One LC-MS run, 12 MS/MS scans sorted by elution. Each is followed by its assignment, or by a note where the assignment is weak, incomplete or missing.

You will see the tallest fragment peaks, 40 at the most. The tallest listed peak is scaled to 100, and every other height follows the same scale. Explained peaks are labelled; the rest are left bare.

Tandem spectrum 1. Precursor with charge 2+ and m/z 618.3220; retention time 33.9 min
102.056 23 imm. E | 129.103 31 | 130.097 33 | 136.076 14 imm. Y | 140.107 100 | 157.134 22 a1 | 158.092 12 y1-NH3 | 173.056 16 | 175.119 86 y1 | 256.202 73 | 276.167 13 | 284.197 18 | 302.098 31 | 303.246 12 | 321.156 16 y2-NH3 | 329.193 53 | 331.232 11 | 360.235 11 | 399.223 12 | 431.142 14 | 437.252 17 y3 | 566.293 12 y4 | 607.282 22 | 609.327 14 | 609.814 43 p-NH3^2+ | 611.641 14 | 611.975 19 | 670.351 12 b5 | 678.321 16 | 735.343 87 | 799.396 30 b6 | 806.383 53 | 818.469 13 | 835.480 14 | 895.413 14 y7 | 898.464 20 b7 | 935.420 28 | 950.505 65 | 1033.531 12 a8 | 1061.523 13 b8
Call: K[Propionyl]REAEEVYR, probability 85%
Elemental formula: C53H86N16O18 | Monoisotopic mass: 1234.6306 Da | Cleavages seen: 5 of 8

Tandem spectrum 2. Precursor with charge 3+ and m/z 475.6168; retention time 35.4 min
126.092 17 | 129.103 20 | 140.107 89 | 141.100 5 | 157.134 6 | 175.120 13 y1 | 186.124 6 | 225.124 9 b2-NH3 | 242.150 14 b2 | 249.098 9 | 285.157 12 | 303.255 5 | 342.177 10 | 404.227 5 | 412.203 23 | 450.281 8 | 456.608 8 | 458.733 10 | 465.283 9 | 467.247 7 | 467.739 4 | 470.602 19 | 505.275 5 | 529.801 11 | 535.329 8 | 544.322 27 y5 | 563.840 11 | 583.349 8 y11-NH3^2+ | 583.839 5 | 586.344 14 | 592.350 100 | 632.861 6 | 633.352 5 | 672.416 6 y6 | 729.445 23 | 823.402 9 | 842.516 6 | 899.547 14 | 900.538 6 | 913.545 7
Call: QLQTLAPKGVNVR with an M+1 precursor, probability 65%

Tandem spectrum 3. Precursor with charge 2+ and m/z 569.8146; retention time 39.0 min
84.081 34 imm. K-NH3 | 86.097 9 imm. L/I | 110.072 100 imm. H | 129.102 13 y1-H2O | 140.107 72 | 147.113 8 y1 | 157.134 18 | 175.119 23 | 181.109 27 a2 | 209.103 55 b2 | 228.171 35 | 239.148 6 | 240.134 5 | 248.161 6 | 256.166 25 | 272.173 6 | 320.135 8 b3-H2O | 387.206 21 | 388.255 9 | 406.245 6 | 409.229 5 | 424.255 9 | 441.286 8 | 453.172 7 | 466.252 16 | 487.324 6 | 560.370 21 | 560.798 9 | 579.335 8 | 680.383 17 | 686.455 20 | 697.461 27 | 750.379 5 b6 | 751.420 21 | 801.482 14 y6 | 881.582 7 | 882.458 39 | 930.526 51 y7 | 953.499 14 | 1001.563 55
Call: AHEK[Propionyl]LDNKK, probability 65% / AHEKLDNK[Propionyl]K, probability 20%

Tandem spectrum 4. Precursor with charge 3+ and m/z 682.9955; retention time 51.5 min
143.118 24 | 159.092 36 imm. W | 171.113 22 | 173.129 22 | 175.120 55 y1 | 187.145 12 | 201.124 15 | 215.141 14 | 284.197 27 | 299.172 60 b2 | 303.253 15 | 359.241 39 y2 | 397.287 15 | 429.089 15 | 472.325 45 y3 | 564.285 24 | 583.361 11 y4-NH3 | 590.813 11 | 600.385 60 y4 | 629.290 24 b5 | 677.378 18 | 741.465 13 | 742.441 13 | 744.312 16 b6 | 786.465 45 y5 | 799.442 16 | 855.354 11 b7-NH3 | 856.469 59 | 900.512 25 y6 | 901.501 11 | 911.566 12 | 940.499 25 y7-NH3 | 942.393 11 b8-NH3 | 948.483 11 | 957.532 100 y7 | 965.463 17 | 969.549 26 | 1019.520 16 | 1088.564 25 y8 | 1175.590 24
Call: NK[Propionyl]SNEDQSMGNWQIK[Propionyl]R, probability 90%
Elemental formula: C85H135N27O30S | Monoisotopic mass: 2045.9589 Da | Cleavages seen: 11 of 15

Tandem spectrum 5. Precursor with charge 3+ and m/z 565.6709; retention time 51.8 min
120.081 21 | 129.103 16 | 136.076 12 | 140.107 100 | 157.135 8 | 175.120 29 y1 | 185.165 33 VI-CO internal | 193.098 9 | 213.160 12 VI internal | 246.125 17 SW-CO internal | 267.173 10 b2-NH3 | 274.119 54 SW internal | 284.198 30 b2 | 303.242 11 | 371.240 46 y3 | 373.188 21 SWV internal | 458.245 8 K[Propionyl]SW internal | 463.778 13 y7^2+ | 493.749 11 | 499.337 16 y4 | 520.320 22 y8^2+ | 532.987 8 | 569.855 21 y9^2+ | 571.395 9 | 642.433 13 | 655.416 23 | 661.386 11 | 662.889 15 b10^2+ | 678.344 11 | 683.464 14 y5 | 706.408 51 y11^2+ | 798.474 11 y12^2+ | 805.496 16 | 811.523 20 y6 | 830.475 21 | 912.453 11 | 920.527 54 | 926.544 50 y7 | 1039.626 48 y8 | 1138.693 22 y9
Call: VK[Propionyl]SWVIDQK[Propionyl]KPVR, probability 85%
Elemental formula: C79H131N21O20 | Monoisotopic mass: 1693.9879 Da | Cleavages seen: 10 of 12

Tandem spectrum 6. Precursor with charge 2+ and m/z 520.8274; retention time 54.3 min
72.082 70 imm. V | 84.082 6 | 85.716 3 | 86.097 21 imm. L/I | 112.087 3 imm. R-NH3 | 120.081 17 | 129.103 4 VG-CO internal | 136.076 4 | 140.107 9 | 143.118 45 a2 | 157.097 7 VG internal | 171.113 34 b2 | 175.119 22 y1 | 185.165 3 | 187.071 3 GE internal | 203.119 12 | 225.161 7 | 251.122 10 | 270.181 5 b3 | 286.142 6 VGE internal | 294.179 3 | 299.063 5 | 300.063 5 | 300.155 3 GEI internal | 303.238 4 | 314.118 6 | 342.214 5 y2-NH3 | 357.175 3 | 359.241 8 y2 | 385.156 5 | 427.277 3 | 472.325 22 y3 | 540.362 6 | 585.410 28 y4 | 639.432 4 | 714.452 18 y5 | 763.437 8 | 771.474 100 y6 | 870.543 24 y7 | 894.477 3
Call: GLVGEIIK[Propionyl]R, probability 90%
Elemental formula: C47H85N13O13 | Monoisotopic mass: 1039.6390 Da | Cleavages seen: 7 of 8

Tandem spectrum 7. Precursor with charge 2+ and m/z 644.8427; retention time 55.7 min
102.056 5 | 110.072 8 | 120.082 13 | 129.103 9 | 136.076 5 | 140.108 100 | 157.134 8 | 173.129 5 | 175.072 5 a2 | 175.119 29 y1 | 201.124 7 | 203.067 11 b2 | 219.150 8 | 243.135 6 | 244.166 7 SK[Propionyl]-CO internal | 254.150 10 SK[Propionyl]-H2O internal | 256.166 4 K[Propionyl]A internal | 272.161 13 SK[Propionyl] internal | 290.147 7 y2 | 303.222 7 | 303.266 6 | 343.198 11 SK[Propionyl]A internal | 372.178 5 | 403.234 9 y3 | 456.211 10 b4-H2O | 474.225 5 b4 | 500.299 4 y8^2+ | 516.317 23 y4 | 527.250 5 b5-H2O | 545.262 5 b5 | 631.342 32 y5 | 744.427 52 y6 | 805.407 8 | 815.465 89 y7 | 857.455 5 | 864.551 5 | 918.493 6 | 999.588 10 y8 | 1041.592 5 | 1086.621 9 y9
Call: SDSK[Propionyl]ALDLLDR, probability 90%
Elemental formula: C54H93N15O21 | Monoisotopic mass: 1287.6670 Da | Cleavages seen: 9 of 10

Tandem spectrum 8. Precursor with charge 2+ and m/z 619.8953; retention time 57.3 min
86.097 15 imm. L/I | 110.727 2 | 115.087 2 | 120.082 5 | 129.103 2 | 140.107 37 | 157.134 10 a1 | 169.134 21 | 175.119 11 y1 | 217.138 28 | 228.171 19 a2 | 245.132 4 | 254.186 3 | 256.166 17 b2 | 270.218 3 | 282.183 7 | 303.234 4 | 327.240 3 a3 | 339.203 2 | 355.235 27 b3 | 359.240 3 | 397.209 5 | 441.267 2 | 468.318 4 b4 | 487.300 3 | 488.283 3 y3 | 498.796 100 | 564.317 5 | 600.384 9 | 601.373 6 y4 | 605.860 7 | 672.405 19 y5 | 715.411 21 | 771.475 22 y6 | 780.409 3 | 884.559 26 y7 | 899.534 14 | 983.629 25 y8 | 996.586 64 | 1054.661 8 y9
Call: K[Propionyl]AVLVALK[Propionyl]ER, probability 90%
Elemental formula: C57H103N15O15 | Monoisotopic mass: 1237.7758 Da | Cleavages seen: 8 of 9

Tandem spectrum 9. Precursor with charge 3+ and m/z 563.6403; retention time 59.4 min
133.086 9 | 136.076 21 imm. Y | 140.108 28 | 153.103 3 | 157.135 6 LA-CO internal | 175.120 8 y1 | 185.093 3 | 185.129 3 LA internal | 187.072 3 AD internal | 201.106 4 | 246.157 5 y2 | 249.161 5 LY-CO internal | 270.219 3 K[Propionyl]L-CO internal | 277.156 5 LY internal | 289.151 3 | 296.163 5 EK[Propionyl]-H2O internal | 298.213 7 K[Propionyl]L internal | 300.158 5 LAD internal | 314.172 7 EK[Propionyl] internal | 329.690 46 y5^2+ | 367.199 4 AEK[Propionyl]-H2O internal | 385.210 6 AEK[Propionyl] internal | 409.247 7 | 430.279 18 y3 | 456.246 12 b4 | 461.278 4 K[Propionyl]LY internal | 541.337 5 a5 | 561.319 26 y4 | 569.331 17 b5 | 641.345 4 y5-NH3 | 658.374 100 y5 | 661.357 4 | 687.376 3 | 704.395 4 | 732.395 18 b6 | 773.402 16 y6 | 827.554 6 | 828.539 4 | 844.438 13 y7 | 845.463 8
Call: AAEK[Propionyl]LYLADPMK[Propionyl]AR, probability 90%
Elemental formula: C76H125N19O22S | Monoisotopic mass: 1687.8967 Da | Cleavages seen: 10 of 13

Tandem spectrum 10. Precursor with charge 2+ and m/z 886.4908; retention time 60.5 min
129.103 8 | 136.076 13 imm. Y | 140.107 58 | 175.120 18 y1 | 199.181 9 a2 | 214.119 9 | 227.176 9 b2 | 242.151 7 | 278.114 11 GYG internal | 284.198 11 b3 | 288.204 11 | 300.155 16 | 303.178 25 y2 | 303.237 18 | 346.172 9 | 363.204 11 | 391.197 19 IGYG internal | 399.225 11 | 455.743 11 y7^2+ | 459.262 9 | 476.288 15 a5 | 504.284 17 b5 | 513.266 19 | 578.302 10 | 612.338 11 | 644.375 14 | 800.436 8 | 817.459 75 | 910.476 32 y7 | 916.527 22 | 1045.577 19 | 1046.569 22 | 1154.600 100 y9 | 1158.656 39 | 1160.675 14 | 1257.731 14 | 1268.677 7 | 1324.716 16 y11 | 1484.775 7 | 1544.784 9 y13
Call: IIGYGLPFPK[Propionyl]NPDQR with an M+1 precursor, probability 90%
Elemental formula: C83H127N21O22 | Monoisotopic mass: 1769.9465 Da | Cleavages seen: 8 of 14

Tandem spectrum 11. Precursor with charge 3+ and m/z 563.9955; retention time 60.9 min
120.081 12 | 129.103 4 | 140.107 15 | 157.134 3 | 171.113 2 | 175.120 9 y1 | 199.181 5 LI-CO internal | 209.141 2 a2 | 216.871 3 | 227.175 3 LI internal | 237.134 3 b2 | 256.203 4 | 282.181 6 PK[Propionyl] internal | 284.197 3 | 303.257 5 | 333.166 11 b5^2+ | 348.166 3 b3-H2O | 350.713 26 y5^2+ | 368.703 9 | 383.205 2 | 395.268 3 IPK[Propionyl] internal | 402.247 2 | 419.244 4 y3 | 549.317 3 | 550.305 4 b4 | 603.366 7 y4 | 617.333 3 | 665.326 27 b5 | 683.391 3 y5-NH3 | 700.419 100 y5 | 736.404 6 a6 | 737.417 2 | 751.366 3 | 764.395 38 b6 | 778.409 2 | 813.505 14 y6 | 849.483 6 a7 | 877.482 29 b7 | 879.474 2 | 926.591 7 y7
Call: HVEK[Propionyl]DVLIPK[Propionyl]IMR, probability 90%
Elemental formula: C77H132N20O20S | Monoisotopic mass: 1688.9647 Da | Cleavages seen: 9 of 12

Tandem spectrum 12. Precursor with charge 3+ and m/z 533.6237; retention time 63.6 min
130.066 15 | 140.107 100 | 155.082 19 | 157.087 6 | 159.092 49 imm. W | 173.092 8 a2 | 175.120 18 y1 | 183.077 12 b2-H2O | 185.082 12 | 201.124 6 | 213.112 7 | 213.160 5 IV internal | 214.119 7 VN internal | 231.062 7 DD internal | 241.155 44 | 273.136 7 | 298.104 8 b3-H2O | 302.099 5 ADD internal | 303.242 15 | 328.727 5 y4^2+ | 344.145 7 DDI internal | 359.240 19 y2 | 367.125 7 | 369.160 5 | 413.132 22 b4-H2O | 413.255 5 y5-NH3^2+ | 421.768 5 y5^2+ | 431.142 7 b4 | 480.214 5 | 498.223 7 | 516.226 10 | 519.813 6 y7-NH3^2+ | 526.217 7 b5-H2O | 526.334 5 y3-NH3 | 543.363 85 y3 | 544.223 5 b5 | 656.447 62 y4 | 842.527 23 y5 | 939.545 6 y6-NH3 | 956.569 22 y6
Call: EADDIVNWLK[Propionyl]K[Propionyl]R, probability 90%
Elemental formula: C72H115N19O22 | Monoisotopic mass: 1597.8464 Da | Cleavages seen: 8 of 11

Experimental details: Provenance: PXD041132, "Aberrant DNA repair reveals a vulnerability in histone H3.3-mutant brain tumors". Material from Homo sapiens was analysed. Experimental condition: strain: U2OS; material: cells (histone gel bands from total extract). Peptides were generated by digestion with trypsin. The instrument was Q Exactive HF, and the fragmentation method was HCD.